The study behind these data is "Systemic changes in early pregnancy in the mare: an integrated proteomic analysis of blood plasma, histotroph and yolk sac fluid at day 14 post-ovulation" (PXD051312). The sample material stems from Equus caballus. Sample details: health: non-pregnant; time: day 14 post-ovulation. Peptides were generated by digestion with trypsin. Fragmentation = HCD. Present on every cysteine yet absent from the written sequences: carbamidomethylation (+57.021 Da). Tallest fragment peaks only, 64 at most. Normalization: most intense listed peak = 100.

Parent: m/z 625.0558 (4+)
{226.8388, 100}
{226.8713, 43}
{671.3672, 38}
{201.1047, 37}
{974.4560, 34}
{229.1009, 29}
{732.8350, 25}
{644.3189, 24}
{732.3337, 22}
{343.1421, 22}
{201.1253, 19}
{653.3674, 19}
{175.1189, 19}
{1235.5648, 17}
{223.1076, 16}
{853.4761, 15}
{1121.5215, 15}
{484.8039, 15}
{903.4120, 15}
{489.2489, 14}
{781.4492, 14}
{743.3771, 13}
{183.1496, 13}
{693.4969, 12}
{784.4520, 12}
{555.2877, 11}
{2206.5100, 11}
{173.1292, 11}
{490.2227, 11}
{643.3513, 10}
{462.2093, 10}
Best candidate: KNLESVLSYPMNFACVHQTMK (0.90)
Theoretical neutral mass: 2496.1964 Da; Error: -0.9 ppm; Explained intensity: 43%; Backbone bonds with an ion: 9 of 20; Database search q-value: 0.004; Source protein: Serpin family G member 1 (SERPING1, F7CZW9); Protein positions: 259-279; Taxon: Equus caballus; Precursor neutral mass: 2496.194 Da; Order not fixed by the main ion series: K1-V6, S8-Y9, P10-M11, H17-K21
Fragment matches: internal PMN = 343.1421 | y4-H2O = 489.2489 | y5 = 644.3189 | b6-H2O = 653.3674 | b6 = 671.3672 | y12 2+ = 732.3337 | y12 2+ M+1 = 732.8350 | y6 = 743.3771 | b7 = 784.4520 | b8-H2O = 853.4761 | y7 = 903.4120 | y8 = 974.4560 | y9 = 1121.5215 | y10 = 1235.5648